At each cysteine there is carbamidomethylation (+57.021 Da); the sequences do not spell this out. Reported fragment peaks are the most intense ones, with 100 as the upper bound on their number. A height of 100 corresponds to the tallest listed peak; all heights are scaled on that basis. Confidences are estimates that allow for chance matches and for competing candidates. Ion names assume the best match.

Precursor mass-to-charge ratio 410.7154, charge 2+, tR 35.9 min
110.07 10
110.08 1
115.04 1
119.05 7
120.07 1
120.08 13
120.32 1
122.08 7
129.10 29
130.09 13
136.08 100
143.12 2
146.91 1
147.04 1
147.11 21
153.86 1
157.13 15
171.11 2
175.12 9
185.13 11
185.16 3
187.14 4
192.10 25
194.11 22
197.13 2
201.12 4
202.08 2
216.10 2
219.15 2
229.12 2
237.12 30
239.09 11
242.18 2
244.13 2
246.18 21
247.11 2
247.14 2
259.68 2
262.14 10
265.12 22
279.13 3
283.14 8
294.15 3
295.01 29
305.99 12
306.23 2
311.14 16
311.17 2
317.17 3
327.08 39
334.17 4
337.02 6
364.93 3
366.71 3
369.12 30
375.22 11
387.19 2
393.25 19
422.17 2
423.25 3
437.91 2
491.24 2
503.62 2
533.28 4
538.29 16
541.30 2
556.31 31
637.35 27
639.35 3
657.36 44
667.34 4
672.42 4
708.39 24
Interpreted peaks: 147.11 y1 +K; 246.18 y2 +V; 393.25 y3 +F; 556.31 y4 +Y; 657.36 y5 +T; 265.12 b2 +YT; 129.10 y1-H2O; 130.09 y1-NH3; 247.11 b2-H2O; 237.12 a2; 219.15 internal FV-CO; 247.14 internal FV; 283.14 internal YF-CO; 311.14 internal YF; 120.08 immonium F; 136.08 immonium Y
Leading candidate: YTYFVK
Probability correct: 98%
Modified residues: none
Elemental formula: C42H57N7O10
Error: -0.5 ppm
Intensity explained: 48%
Backbone bonds with an ion: 5 of 5
Protein: A disintegrin and metalloproteinase with thrombospondin motifs 1 (ADAMTS1, Q9UHI8)
Location: 838-843
Order not fixed by the main ion series: none

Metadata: The sample is from Homo sapiens. Proteolysis was carried out with trypsin. Fragmentation: HCD.